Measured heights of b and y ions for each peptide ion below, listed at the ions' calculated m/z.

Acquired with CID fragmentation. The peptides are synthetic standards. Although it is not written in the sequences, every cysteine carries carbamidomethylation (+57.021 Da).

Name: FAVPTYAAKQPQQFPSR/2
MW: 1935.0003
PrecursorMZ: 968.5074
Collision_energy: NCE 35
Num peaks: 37
318.181 1 b3
359.204 4 y3
415.234 1 b4
475.261 1 b9^2+
494.254 1 y8^2+
506.272 4 y4
516.282 1 b5
558.301 1 y9^2+
629.339 1 y11^2+
634.331 2 y5
679.345 2 b6
710.870 5 y12^2+
750.382 3 b7
761.394 3 y13^2+
762.389 3 y6
789.409 1 b14^2+
809.920 100 y14^2+
821.419 5 b8
859.442 72 y7
859.455 72 y15^2+
881.452 1 b16^2+
894.973 2 y16^2+
949.514 5 b9
987.501 25 y8
1077.573 19 b10
1115.596 16 y9
1174.625 1 b11
1186.633 17 y10
1257.670 14 y11
1302.684 1 b12
1420.733 3 y12
1430.743 2 b13
1521.781 2 y13
1577.811 3 b14
1618.834 9 y14
1674.864 1 b15
1761.896 1 b16

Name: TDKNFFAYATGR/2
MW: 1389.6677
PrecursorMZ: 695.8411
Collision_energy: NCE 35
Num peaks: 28
217.082 1 b2
232.140 3 y2
333.188 7 y3
345.177 5 b3
377.182 1 b6^2+
393.201 1 y7^2+
404.225 15 y4
412.701 1 b7^2+
459.220 17 b4
466.735 1 y8^2+
494.232 1 b8^2+
523.756 1 y9^2+
567.289 33 y5
580.275 2 b10^2+
587.804 100 y10^2+
606.288 23 b5
638.326 53 y6
645.317 10 y11^2+
753.357 16 b6
785.394 76 y7
824.394 11 b7
932.462 56 y8
987.457 13 b8
1046.505 77 y9
1058.494 7 b9
1159.542 3 b10
1174.600 4 y10
1216.563 2 b11

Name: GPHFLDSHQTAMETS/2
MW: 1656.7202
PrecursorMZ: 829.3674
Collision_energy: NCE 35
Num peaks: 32
292.140 1 b3
336.140 2 y3
439.209 3 b4
446.209 1 b8^2+
467.181 3 y4
496.211 1 y9^2+
510.238 4 b9^2+
538.218 2 y5
552.293 7 b5
560.762 2 b10^2+
596.281 14 b11^2+
610.267 1 y11^2+
639.265 3 y6
661.801 20 b12^2+
667.320 12 b6
726.322 100 b13^2+
752.330 46 y13^2+
754.352 8 b7
776.846 100 b14^2+
891.411 5 b8
904.383 1 y8
991.415 11 y9
1019.469 9 b9
1106.442 6 y10
1120.517 9 b10
1191.554 17 b11
1219.526 4 y11
1322.595 14 b12
1366.594 4 y12
1451.637 3 b13
1503.653 1 y13
1552.685 1 b14

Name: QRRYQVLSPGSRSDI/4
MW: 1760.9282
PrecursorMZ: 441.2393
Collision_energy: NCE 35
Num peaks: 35
132.102 3 y1
143.087 1 b2^2+
202.115 1 b4^3+
221.138 1 b3^2+
247.129 1 y2
277.824 1 b6^3+
285.167 1 b2
289.151 1 y5^2+
302.669 1 b4^2+
315.519 2 b7^3+
317.661 1 y6^2+
334.161 2 y3
344.530 15 b8^3+
366.188 31 y7^2+
366.699 31 b5^2+
395.888 14 b10^3+
409.704 5 y8^2+
416.233 6 b6^2+
466.246 1 y9^2+
472.775 16 b7^2+
476.932 5 b12^3+
490.262 2 y4
493.263 1 y13^3+
505.943 3 b13^3+
515.780 1 y10^2+
516.291 64 b8^2+
544.285 100 b14^3+
577.294 8 y5
593.328 4 b10^2+
604.331 1 b4
634.315 6 y6
731.368 2 y7
732.390 1 b5
739.392 1 y13^2+
818.400 1 y8

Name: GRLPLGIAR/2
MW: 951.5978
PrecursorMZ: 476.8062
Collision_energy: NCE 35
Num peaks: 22
175.119 27 y1
214.130 26 b2
246.156 6 y2
265.176 2 y5^2+
269.179 1 b5^2+
297.690 1 b6^2+
313.703 20 y6^2+
327.214 9 b3
354.232 5 b7^2+
359.240 3 y3
370.245 8 y7^2+
389.750 5 b8^2+
416.262 21 y4
424.267 2 b4
448.295 6 y8^2+
529.346 11 y5
537.351 10 b5
594.372 14 b6
626.398 100 y6
707.456 32 b7
739.482 60 y7
778.493 45 b8

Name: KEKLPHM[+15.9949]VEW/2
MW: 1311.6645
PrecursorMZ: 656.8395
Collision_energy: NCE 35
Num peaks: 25
205.097 2 y1
258.145 5 b2
334.140 3 y2
359.155 1 y5^2+
367.221 1 b6^2+
386.240 9 b3
433.208 2 y3
440.739 3 b7^2+
464.223 2 y7^2+
490.273 9 b8^2+
499.324 31 b4
528.271 5 y8^2+
554.795 100 b9^2+
580.244 6 y4
592.792 11 y9^2+
596.377 5 b5
717.302 6 y5
733.436 10 b6
814.355 50 y6
880.471 6 b7
927.439 12 y7
979.539 13 b8
1055.534 10 y8
1108.582 4 b9
1184.577 10 y9

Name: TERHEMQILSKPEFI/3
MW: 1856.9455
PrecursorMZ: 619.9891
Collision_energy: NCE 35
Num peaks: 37
194.103 1 b3^2+
231.098 2 b2
279.170 6 y2
317.184 1 y5^2+
327.154 8 b5^2+
360.700 2 y6^2+
387.199 2 b3
392.674 11 b6^2+
408.213 4 y3
417.242 4 y7^2+
456.703 98 b7^2+
505.266 22 y4
513.245 100 b8^2+
524.258 11 b4
537.813 17 y9^2+
569.787 64 b9^2+
603.334 39 y10^2+
613.303 18 b10^2+
633.361 10 y5
653.300 8 b5
677.351 8 b11^2+
720.393 49 y6
725.877 4 b12^2+
736.384 12 y12^2+
784.341 17 b6
790.398 25 b13^2+
814.435 11 y13^2+
833.477 54 y7
863.933 33 b14^2+
912.399 9 b7
946.561 24 y8
1025.483 8 b8
1074.619 6 y9
1138.567 3 b9
1205.660 1 y10
1225.599 2 b10
1471.761 1 y12

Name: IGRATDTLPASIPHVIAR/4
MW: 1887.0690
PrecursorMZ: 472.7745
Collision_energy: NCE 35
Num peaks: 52
171.113 1 b2
175.119 1 y1
180.124 1 y3^2+
199.127 1 y5^3+
199.629 1 b4^2+
231.478 1 y6^3+
246.156 1 y2
250.153 1 b5^2+
269.173 1 y7^3+
298.184 1 y8^3+
298.187 1 y5^2+
307.666 1 b6^2+
327.214 1 b3
346.714 1 y6^2+
354.214 96 y10^3+
358.190 4 b7^2+
359.240 1 y3
391.908 6 y11^3+
398.251 1 b4
403.256 1 y7^2+
414.732 46 b8^2+
425.591 1 y12^3+
446.772 2 y8^2+
458.309 1 y4
463.933 4 y13^3+
477.597 1 b14^3+
482.290 2 y9^2+
497.616 1 y14^3+
498.777 1 b10^2+
499.299 1 b5
530.817 100 y10^2+
542.293 1 b11^2+
548.314 1 b16^3+
573.328 1 y16^3+
587.359 1 y11^2+
592.336 1 y17^3+
595.367 1 y5
598.835 1 b12^2+
614.326 2 b6
637.883 1 y12^2+
647.362 1 b13^2+
692.420 3 y6
695.396 1 y13^2+
715.373 13 b7
765.425 1 b15^2+
781.438 1 y15^2+
805.504 1 y7
821.967 1 b16^2+
828.457 15 b8
859.489 1 y16^2+
892.536 1 y8
963.573 1 y9

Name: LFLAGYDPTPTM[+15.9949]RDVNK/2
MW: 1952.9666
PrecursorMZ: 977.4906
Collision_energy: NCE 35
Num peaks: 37
360.224 4 y3
374.244 5 b3
445.281 3 b4
475.251 2 y4
502.302 3 b5
539.271 1 y9^2+
587.798 6 y10^2+
631.352 2 y5
645.311 1 y11^2+
665.366 7 b6
726.843 1 y12^2+
740.369 1 b13^2+
755.354 5 y13^2+
778.388 2 y6
780.393 40 b7
790.872 12 y14^2+
797.882 1 b14^2+
847.414 10 y15^2+
847.416 10 b15^2+
877.445 1 b8
879.435 1 y7
904.438 4 b16^2+
920.949 2 y16^2+
1075.546 1 b10
1077.536 1 y9
1174.589 100 y10
1176.594 3 b11
1289.615 7 y11
1323.629 1 b12
1452.679 2 y12
1479.730 2 b13
1509.700 5 y13
1580.737 2 y14
1594.757 5 b14
1693.821 4 y15
1693.825 4 b15
1807.868 1 b16

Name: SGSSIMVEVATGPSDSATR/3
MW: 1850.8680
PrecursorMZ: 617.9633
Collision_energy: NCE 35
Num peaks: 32
175.119 1 y1
232.093 5 b3
275.135 17 y5^2+
276.167 3 y2
318.651 1 y6^2+
319.125 3 b4
347.204 5 y3
367.177 34 y7^2+
395.688 40 y8^2+
432.209 18 b5
434.236 10 y4
446.212 34 y9^2+
481.731 32 y10^2+
531.265 38 y11^2+
549.263 11 y5
563.249 14 b6
636.295 24 y6
645.320 20 y13^2+
662.318 29 b7
710.840 71 y14^2+
733.348 100 y7
790.369 62 y8
791.360 34 b8
810.898 12 y16^2+
890.429 18 b9
891.417 36 y9
961.466 17 b10
962.454 16 y10
1061.522 3 y11
1062.514 7 b11
1119.535 4 b12
1190.565 1 y12

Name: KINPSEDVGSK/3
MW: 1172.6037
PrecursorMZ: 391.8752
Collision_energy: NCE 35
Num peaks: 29
147.113 2 y1
195.621 1 y4^2+
227.145 3 b4^2+
234.145 4 y2
242.186 3 b2
253.134 8 y5^2+
270.661 80 b5^2+
291.166 42 y3
317.656 7 y6^2+
335.182 8 b6^2+
356.229 28 b3
361.172 3 y7^2+
390.235 1 y4
392.695 1 b7^2+
409.698 29 y8^2+
442.230 23 b8^2+
453.282 13 b4
466.720 8 y9^2+
470.740 2 b9^2+
505.262 47 y5
514.256 3 b10^2+
523.262 5 y10^2+
540.314 8 b5
634.304 100 y6
669.357 5 b6
721.336 2 y7
784.384 10 b7
818.389 1 y8
883.452 1 b8

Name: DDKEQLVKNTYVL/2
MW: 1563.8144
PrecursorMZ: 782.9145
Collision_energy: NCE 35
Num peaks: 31
231.061 2 b2
231.170 2 y2
359.156 3 b3
365.174 1 b6^2+
369.213 1 y6^2+
394.234 1 y3
475.289 1 y8^2+
488.199 10 b4
495.281 1 y4
535.777 3 b9^2+
539.319 1 y9^2+
586.301 4 b10^2+
609.324 4 y5
616.257 13 b5
667.833 78 b11^2+
667.888 78 y11^2+
717.367 96 b12^2+
725.401 27 y12^2+
729.341 22 b6
737.419 40 y6
828.410 100 b7
836.488 15 y7
949.572 9 y8
956.505 11 b8
1070.548 3 b9
1077.630 6 y9
1171.595 10 b10
1206.673 10 y10
1334.659 13 b11
1334.768 13 y11
1433.727 1 b12

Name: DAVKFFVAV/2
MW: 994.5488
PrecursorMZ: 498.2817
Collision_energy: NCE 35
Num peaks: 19
187.071 15 b2
189.123 32 y2
281.155 1 b5^2+
286.140 21 b3
288.192 6 y3
404.224 8 b7^2+
405.250 5 y7^2+
414.235 6 b4
435.260 4 y4
439.742 100 b8^2+
440.768 3 y8^2+
561.303 5 b5
582.329 11 y5
708.372 14 b6
710.424 43 y6
807.440 85 b7
809.492 25 y7
878.477 91 b8
880.529 1 y8